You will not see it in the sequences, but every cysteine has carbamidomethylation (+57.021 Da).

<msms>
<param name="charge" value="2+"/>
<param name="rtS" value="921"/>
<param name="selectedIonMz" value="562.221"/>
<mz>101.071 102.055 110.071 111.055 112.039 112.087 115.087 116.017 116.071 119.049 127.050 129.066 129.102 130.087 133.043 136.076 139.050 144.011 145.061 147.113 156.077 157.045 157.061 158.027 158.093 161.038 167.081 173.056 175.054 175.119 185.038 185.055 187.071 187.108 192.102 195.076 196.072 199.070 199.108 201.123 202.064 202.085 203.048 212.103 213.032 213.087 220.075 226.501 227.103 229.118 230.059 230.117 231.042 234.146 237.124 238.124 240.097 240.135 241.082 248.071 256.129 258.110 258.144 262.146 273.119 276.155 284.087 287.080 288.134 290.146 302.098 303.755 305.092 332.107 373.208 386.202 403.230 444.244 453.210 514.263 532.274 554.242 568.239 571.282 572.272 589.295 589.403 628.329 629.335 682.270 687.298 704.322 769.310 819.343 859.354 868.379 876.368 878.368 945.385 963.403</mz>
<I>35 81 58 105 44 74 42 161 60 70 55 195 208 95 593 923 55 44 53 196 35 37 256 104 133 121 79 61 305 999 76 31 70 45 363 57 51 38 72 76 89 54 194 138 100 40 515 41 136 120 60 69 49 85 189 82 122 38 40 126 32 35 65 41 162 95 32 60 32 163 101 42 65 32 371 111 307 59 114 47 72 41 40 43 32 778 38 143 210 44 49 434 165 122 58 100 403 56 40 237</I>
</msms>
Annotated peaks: y1 at 175.119 | y2 at 290.146 | y3 at 403.230 | y4 at 532.274 | y5 at 589.295 | y6 at 704.322 | y7 at 819.343 | y8 at 876.368 | y9 at 963.403 | b2 at 248.071 | b3 at 305.092 | y1-NH3 at 158.093 | y2-NH3 at 273.119 | y3-NH3 at 386.202 | y4-H2O at 514.263 | y5-H2O at 571.282 | y5-NH3 at 572.272 | y6-NH3 at 687.298 | y9-H2O at 945.385 | b2-H2O at 230.059 | b3-H2O at 287.080 | a1 at 133.043 | a2 at 220.075 | SG-H2O internal at 127.050 | SG internal at 145.061 | GD internal at 173.056 | GE internal at 187.071 | LD-CO internal at 201.123 | LD internal at 229.118 | DGE-H2O internal at 284.087 | DGE internal at 302.098 | immonium E at 102.055 | immonium R-NH3 at 112.087
Ranking:
  CSGDDGELDR (99%)
Chemical formula: C41H66N14O21S
Monoisotopic mass: 1122.4248 Da
Organism: Drosophila melanogaster
Measured neutral mass: 1122.427 Da

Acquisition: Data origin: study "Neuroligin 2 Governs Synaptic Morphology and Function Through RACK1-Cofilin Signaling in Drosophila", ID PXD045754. The sample under study is from Drosophila melanogaster. Enzyme: trypsin. The instrument in this experiment was Q Exactive; ions were fragmented by HCD.